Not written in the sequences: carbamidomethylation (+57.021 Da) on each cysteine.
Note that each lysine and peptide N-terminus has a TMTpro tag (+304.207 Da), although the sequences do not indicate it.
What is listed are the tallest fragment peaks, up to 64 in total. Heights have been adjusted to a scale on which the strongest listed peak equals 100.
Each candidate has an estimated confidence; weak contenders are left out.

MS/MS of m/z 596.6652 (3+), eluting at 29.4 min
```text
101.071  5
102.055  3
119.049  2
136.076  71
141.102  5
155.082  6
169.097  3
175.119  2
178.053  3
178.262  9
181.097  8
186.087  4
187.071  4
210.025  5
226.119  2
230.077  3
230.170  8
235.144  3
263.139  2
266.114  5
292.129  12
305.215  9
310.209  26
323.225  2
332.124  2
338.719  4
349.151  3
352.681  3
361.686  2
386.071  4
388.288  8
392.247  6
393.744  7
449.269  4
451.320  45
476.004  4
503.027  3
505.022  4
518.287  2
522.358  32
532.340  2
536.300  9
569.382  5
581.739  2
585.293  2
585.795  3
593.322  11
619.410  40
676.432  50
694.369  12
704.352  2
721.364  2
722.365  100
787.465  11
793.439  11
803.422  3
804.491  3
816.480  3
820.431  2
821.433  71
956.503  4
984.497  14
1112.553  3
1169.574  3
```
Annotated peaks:
451.320  y1
522.358  y2
619.410  y3
310.209  y3++
676.432  y4
338.719  y4++
804.491  y5
392.247  b1
449.269  b2
536.300  b3
593.322  b4
722.365  b5
821.433  b6
984.497  b7
1112.553  b8
1169.574  b9
787.465  y5-NH3
518.287  b3-H2O
704.352  b5-H2O
803.422  b6-H2O
694.369  a5
793.439  a6
956.503  a7
141.102  PA-CO internal
155.082  GP internal
169.097  PA internal
186.087  QG internal
187.071  GE internal
226.119  GPA internal
235.144  VY-CO internal
263.139  VY internal
292.129  YQ internal
349.151  YQG internal
101.071  imm. Q
102.055  imm. E
136.076  imm. Y
305.215  cleaved tag
Match: SGSGEVYQGPAK [99%]
Mods: only the fixed ones
Error: +1.5 ppm
Intensity explained: 85%
Source protein: Peroxisomal multifunctional enzyme type 2 (Hsd17b4, P51660)
Residues: 669-680
Taxon: Mus musculus
Residues whose order the peaks leave open: none

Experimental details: The biological source of the sample is Mus musculus. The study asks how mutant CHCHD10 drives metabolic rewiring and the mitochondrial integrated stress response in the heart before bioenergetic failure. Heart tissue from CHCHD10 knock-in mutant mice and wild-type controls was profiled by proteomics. Experimental condition: material: heart. Protease used: trypsin. Recorded with HCD fragmentation (instrument: Orbitrap Fusion Lumos).